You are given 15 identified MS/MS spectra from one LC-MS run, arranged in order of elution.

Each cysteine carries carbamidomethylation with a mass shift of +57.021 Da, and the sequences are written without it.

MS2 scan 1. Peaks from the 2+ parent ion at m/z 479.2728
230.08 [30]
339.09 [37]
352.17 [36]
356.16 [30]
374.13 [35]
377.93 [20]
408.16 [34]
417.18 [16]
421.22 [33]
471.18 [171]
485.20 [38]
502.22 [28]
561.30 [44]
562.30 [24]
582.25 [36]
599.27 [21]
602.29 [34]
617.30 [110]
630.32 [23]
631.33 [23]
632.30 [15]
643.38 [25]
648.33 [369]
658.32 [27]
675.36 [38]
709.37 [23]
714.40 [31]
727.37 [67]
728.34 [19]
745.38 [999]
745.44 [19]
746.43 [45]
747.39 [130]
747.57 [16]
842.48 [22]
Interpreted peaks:
- y5, 561.30
- y6 +S, 648.33
- y7 +P, 745.38
- y6-H2O, 630.32
- y7-H2O, 727.37
- y8-NH3++, 421.22
- internal-ND, 230.08
- internal-SGND, 374.13
- internal-PSGND, 471.18
- internal-PSGNDK, 599.27
Candidates, best first:
1. VIPSGNDKK (90%)
Molecular formula: C41H72N12O14; Matched intensity: 67%

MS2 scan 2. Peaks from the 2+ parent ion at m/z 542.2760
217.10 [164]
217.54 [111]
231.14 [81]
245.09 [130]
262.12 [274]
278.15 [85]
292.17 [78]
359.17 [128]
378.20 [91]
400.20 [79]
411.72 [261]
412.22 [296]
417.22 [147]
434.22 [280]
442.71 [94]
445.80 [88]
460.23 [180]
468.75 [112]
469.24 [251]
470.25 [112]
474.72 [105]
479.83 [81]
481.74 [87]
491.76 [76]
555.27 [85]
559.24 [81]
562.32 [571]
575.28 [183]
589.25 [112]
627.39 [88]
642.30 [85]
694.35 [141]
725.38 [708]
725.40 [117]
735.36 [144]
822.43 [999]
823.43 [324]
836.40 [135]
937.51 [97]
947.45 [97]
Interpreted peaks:
- y4, 434.22
- y5 +K, 562.32
- y6 +Y, 725.38
- y7 +P, 822.43
- y7++, 411.72
- y8++ +N, 468.75
- b2 +FN, 262.12
- b3 +P, 359.17
- b7, 836.40
- y8-NH3++, 460.23
- b2-NH3, 245.09
- internal-PYKGE, 575.28
Candidates, best first:
1. FNPYKGETK (99%)
Molecular formula: C50H74N12O15; Matched intensity: 54%

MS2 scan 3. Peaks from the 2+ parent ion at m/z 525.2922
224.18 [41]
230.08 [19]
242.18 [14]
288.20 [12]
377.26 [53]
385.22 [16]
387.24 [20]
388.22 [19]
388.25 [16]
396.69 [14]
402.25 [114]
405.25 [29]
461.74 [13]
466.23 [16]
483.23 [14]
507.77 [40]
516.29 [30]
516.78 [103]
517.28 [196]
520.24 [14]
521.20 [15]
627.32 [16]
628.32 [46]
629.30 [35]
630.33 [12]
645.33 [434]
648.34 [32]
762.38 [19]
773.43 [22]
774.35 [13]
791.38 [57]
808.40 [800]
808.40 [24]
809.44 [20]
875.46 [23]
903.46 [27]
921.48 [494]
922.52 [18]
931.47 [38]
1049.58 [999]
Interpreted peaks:
- y3 +NIR, 402.25
- y4 +D, 517.28
- y5 +Q, 645.33
- y6 +Y, 808.40
- y7 +L, 921.48
- b2 +KL, 242.18
- b3 +Y, 405.25
- b5 +QD, 648.34
- b6 +N, 762.38
- b7 +I, 875.46
- y3-NH3, 385.22
- y5-H2O, 627.32
- y6-NH3, 791.38
- y7-H2O, 903.46
- b2-H2O, 224.18
- b3-H2O, 387.24
- b3-NH3, 388.22
- b5-H2O, 630.33
- a3, 377.26
- precursor-H2O++, 516.29
- precursor-NH3++, 516.78
- precursor, 1049.58
- internal-DN, 230.08
- internal-LYQD, 520.24
- internal-YQDN, 521.20
Candidates, best first:
1. KLYQDNIR (99%)
Molecular formula: C46H76N14O14; Matched intensity: 91%

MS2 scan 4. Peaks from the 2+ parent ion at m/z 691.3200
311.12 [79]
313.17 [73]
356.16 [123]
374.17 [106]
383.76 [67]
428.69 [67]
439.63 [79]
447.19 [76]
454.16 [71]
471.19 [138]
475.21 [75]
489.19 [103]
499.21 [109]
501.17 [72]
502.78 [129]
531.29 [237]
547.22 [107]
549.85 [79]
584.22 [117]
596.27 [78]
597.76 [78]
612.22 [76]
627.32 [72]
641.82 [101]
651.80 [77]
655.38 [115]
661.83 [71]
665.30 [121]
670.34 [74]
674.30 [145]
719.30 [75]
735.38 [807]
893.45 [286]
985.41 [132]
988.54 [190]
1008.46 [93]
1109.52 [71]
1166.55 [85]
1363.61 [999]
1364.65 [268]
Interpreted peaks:
- y5, 531.29
- y7 +GF, 735.38
- y9 +GT, 893.45
- y10 +D, 1008.46
- y11 +T, 1109.52
- y12 +G, 1166.55
- b4, 374.17
- b5 +D, 489.19
- b4-H2O, 356.16
- b5-H2O, 471.19
Candidates, best first:
1. QSGTDGTGFGNNVK (90%)
Molecular formula: C56H88N18O23; Matched intensity: 35%

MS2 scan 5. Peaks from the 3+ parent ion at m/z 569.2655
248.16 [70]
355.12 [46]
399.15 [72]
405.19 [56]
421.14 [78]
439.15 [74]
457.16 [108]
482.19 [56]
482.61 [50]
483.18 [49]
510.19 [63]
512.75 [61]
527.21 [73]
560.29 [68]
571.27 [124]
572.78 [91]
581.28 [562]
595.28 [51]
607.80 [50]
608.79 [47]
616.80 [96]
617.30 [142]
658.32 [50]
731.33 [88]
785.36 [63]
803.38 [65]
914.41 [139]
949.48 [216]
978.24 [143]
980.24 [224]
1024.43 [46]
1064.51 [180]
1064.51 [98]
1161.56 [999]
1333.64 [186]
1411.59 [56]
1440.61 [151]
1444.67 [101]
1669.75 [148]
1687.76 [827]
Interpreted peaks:
- y2 +TK, 248.16
- y8, 949.48
- y9 +D, 1064.51
- y10 +P, 1161.56
- y10++, 581.28
- y11++ +A, 616.80
- y12 +T, 1333.64
- y11-H2O++, 607.80
- y12-H2O++, 658.32
- y13-H2O, 1444.67
- b3-H2O, 355.12
- b4-NH3, 457.16
- b5-H2O, 527.21
- b13-H2O, 1440.61
- y11++ isotope, 617.30
Candidates, best first:
1. QDETAPDVMRGEETK (90%)
Molecular formula: C68H112N20O29S; Matched intensity: 52%

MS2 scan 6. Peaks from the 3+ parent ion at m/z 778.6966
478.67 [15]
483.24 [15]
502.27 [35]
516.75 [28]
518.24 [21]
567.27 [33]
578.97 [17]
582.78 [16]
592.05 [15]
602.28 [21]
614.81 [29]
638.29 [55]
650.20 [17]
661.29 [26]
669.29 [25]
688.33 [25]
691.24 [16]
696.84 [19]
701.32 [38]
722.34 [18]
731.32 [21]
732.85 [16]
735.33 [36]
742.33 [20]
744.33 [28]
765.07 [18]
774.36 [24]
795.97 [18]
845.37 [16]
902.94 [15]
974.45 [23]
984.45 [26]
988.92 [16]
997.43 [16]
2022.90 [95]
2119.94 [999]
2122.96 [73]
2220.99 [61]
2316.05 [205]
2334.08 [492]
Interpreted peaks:
- y6, 661.29
- y8 +PS, 845.37
- y13++, 731.32
- y18, 2022.90
- y19 +P, 2119.94
- y20 +T, 2220.99
- b12++, 688.33
- y5-H2O, 483.24
- y17-H2O++, 974.45
- b11-H2O++, 614.81
Candidates, best first:
1. LTPGYHGFHVHENPSCAPGEK (90%)
Molecular formula: C103H148N30O31S; Matched intensity: 48%

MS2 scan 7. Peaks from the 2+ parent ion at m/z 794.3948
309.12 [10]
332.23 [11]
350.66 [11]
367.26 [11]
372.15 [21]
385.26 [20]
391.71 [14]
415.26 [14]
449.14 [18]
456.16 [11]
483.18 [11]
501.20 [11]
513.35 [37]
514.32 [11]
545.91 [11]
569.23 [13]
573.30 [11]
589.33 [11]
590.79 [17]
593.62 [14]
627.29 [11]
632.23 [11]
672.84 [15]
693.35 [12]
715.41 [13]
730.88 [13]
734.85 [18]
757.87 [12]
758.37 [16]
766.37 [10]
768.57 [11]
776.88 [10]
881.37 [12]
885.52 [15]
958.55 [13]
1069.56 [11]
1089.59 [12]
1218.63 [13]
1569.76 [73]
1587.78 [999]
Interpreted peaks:
- y3 +PIR, 385.26
- y4 +K, 513.35
- y6 +SD, 715.41
- y8 +GL, 885.52
- y12++, 672.84
- b3 +ENQ, 372.15
- b4 +E, 501.20
- b5 +M, 632.23
- b4-H2O, 483.18
- precursor, 1587.78
Candidates, best first:
1. ENQEMAGLSDKPIR (90%)
Molecular formula: C65H110N20O24S; Matched intensity: 72%

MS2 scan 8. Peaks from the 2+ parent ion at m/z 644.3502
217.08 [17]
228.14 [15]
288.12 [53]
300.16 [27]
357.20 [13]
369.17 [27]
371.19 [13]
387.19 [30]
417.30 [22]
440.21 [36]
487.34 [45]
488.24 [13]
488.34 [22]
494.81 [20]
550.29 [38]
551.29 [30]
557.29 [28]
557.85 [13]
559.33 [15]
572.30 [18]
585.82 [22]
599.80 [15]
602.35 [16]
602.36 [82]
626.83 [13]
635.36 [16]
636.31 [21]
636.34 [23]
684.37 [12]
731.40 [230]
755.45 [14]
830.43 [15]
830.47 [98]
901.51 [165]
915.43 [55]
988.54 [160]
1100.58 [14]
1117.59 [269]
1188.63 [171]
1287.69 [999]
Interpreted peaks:
- y4, 487.34
- y5 +D, 602.36
- y6 +E, 731.40
- y7 +V, 830.47
- y8 +A, 901.51
- y9 +S, 988.54
- y10 +E, 1117.59
- y11 +A, 1188.63
- b3 +VAE, 300.16
- b4 +S, 387.19
- b6 +AV, 557.29
- y6-H2O++, 357.20
- y10-H2O++, 550.29
- y11-H2O++, 585.82
- b4-H2O, 369.17
- b5-H2O, 440.21
- precursor, 1287.69
- internal-AES, 288.12
Candidates, best first:
1. VAESAVEDALRK (99%)
Molecular formula: C54H94N16O20; Matched intensity: 86%

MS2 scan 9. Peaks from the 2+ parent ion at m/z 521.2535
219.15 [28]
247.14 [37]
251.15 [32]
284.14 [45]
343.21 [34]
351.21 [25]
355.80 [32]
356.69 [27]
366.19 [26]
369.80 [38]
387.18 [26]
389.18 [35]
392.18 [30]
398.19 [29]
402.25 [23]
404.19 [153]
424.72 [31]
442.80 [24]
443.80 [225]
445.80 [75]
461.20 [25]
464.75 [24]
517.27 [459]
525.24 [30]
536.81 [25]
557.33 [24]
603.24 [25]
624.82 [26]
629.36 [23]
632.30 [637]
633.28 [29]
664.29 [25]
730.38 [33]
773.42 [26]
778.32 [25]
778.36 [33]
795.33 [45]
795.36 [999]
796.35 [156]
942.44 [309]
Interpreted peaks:
- y3 +NDR, 404.19
- y4 +I, 517.27
- y5 +D, 632.30
- y6 +Y, 795.36
- y6++, 398.19
- y7 +F, 942.44
- b2 +VF, 247.14
- b4 +YD, 525.24
- y6-H2O++, 389.18
- a2, 219.15
- internal-YDI, 392.18
Candidates, best first:
1. VFYDINDR (99%)
Molecular formula: C47H68N12O15; Matched intensity: 69%

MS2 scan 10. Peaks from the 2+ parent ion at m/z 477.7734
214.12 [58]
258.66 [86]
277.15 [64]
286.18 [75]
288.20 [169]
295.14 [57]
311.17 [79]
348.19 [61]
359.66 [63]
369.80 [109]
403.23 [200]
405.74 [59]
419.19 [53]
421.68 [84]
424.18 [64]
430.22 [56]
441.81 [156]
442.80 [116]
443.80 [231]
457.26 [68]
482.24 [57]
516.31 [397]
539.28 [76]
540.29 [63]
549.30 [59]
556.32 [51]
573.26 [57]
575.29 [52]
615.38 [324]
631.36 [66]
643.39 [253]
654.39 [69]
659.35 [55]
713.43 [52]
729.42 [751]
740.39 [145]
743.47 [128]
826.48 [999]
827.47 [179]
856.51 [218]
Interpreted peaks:
- y2 +IR, 288.20
- y3 +D, 403.23
- y4 +I, 516.31
- y4++, 258.66
- y5 +V, 615.38
- y6 +N, 729.42
- y7 +P, 826.48
- internal-PNV, 311.17
Candidates, best first:
1. GAPNVIDIR (99%)
Molecular formula: C41H71N13O13; Matched intensity: 50%

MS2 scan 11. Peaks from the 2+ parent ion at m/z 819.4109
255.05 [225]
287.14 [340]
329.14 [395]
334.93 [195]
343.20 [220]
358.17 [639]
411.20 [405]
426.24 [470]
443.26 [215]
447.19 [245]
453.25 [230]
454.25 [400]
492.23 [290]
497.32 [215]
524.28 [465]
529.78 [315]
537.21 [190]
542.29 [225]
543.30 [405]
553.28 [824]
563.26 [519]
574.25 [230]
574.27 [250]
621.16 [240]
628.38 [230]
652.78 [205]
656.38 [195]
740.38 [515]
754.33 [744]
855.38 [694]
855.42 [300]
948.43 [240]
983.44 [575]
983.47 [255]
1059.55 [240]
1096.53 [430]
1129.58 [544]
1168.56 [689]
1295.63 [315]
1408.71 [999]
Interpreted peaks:
- y6, 754.33
- y7 +T, 855.38
- y8 +Q, 983.44
- y8++, 492.23
- y9 +I, 1096.53
- y12 +GAA, 1295.63
- y13 +I, 1408.71
- y14++ +A, 740.38
- b4, 343.20
- b7 +GAA, 542.29
- y2-NH3, 287.14
- y5-NH3, 574.25
- b6-H2O, 453.25
- b7-H2O, 524.28
Candidates, best first:
1. TGAIGAAIQTYAESER (90%)
Molecular formula: C69H112N20O26; Matched intensity: 41%

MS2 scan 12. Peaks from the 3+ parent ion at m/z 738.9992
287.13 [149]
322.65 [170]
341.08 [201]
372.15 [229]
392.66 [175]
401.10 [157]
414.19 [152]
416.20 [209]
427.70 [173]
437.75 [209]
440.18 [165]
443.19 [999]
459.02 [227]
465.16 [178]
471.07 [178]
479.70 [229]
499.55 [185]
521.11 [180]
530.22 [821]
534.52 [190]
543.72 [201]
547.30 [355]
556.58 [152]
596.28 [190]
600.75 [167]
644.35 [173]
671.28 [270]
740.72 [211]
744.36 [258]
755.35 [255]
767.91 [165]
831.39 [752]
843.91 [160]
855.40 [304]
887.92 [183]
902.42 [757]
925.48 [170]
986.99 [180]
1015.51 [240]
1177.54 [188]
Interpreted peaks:
- y6, 744.36
- y7 +S, 831.39
- y7++, 416.20
- y8 +A, 902.42
- y9 +I, 1015.51
- b3 +DQQ, 372.15
- b4 +A, 443.19
- b5 +S, 530.22
- internal-PQVADC, 671.28
Candidates, best first:
1. DQQASPQVADCIASGYDYVK (90%)
Molecular formula: C94H143N25O35S; Matched intensity: 43%

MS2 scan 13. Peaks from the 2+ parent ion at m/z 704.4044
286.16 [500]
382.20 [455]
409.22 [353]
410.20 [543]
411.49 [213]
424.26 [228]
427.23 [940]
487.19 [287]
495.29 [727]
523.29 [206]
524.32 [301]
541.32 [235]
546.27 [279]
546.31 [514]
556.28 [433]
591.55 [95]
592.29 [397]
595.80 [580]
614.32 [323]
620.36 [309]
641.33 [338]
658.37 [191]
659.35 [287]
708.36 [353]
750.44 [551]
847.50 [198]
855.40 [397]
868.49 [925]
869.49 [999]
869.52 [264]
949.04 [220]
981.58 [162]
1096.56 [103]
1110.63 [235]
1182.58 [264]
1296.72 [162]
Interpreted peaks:
- y8, 868.49
- y9 +L, 981.58
- b5, 427.23
- b8 +LPI, 750.44
- b9 +P, 847.50
- y6-NH3, 641.33
- y11-H2O++, 546.31
- b5-H2O, 409.22
- b5-NH3, 410.20
- b6-NH3, 523.29
Candidates, best first:
1. LGQGALPIPDVATR (90%)
Molecular formula: C62H106N18O19; Matched intensity: 35%

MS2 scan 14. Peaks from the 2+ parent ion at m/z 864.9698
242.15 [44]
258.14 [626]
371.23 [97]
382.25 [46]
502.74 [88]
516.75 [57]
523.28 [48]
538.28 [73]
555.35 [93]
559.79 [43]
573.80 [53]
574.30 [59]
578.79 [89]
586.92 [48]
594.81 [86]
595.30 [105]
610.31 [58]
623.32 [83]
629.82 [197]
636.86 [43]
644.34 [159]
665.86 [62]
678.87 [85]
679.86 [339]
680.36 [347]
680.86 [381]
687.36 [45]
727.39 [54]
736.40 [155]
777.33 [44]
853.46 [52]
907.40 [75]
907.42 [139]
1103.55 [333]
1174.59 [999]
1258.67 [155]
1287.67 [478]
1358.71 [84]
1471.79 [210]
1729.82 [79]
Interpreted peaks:
- y3 +PAA, 258.14
- y4 +L, 371.23
- y6 +LA, 555.35
- b3 +AVA, 242.15
- b9, 907.42
- b10++ +P, 502.74
- b11 +V, 1103.55
- b12 +A, 1174.59
- b13 +L, 1287.67
- b13++, 644.34
- b14 +A, 1358.71
- b14++, 679.86
- b15 +L, 1471.79
- b15++, 736.40
- b12-H2O++, 578.79
- b15-H2O++, 727.39
- b14++ isotope, 680.36
- b14++ 2nd isotope, 680.86
Candidates, best first:
1. AVAEHVGQDPVALALPAA (90%)
Molecular formula: C77H125N21O24; Matched intensity: 75%

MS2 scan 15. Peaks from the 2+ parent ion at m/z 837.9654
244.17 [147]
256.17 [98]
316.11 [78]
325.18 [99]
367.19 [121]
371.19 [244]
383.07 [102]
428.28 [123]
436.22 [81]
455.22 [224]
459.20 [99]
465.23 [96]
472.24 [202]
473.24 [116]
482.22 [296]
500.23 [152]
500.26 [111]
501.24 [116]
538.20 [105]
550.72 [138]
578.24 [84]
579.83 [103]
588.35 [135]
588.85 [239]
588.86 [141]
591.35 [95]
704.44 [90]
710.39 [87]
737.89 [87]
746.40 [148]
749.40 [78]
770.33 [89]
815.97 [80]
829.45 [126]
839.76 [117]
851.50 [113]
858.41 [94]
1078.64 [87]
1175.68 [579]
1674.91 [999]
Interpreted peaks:
- y2 +PK, 244.17
- y4 +AL, 428.28
- y5 +Y, 591.35
- y6 +L, 704.44
- y7 +F, 851.50
- y9 +NI, 1078.64
- y10 +P, 1175.68
- y10++, 588.35
- y12++ +DE, 710.39
- b3 +LAA, 256.17
- b4 +D, 371.19
- b5 +E, 500.23
- y10-NH3++, 579.83
- b5-H2O, 482.22
- a5, 472.24
- precursor-NH3++, 829.45
- precursor, 1674.91
Candidates, best first:
1. LAADEPNIFLYALPK (90%)
Molecular formula: C80H123N17O22; Matched intensity: 58%

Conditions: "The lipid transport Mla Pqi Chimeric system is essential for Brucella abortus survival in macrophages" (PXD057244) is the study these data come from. The sample material stems from Brucella abortus. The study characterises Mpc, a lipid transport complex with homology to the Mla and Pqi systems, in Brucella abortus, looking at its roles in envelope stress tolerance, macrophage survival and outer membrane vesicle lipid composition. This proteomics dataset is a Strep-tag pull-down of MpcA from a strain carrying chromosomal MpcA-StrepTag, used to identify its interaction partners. enzyme=trypsin. MS used: timsTOF Pro.